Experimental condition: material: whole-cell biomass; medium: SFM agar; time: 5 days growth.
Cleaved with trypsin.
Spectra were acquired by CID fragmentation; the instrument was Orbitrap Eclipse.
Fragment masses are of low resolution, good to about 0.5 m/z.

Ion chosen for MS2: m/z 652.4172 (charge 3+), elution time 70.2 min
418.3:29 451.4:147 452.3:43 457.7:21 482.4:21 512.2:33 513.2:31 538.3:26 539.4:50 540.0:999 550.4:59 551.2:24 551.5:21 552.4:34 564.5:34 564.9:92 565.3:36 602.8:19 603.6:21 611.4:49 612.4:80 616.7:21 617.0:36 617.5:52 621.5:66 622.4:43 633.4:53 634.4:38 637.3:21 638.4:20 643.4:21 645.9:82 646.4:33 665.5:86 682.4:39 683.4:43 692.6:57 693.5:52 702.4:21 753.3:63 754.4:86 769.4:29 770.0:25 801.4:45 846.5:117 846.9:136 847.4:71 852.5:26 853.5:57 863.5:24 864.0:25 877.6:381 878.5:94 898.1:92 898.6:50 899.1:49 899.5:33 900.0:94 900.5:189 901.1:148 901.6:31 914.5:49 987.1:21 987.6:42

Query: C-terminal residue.
Lysine (K)

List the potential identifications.
[+304.2071]-ILK[+304.2071]DPDITK[+304.2071], confident, 98%

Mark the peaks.
418.3: b1; 451.4: y1; 452.3: y1 isotope; 540.0: b4++; 552.4: y2; 645.9: b6++; 665.5: y3; 877.6: y5; 878.5: y5 isotope